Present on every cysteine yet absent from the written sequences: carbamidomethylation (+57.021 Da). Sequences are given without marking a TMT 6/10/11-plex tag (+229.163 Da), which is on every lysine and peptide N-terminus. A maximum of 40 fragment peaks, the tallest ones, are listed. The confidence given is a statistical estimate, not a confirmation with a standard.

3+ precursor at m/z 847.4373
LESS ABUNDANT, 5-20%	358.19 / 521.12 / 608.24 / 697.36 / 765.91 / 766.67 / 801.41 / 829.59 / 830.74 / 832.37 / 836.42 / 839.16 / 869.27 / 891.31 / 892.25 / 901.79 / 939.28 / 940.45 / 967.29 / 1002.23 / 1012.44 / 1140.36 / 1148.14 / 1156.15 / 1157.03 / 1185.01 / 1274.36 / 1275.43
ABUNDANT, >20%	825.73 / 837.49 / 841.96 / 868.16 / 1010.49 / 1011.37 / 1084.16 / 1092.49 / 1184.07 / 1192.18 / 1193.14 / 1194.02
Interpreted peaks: [(891.31, "y8"), (765.91, "y14 2+"), (801.41, "y15 2+"), (901.79, "y17 2+"), (967.29, "y18 2+"), (1092.49, "y20 2+"), (358.19, "b1"), (521.12, "b2"), (608.24, "b3"), (868.16, "b5"), (939.28, "b6"), (825.73, "b13 2+"), (1140.36, "b19 2+"), (1184.07, "b20 2+"), (1010.49, "y19 2+ or b7"), (869.27, "b5 iso1"), (892.25, "y8 iso1")]
First choice: QYSMEAAPAAPFRPSQGFLSR (0.99)
PTMs: only the fixed ones | Formula: C111[13C]4H175N30[15N]O32S | Monoisotopic mass: 2539.2845 Da | Mass error: +2.2 ppm | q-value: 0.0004 | Protein: Ras/Rap GTPase-activating protein SynGAP (Syngap1, F6SEU4) | Residues: 115-135 | Neutral mass: 2539.290 Da | Residues whose order the peaks leave open: P8-R13, P14-L19

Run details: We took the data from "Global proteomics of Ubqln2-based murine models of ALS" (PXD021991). The study's record names Homo sapiens and Mus musculus. Sample details: material: hippocampus; tmt channels: Ubqln2 knockout and wild type littermates mixed; method: TMT10-plex SPS-MS3, Orbitrap Fusion; fraction: 10. Proteolytic enzyme: trypsin. How were the ions fragmented? By CID. Fragment tolerance: 0.5 m/z.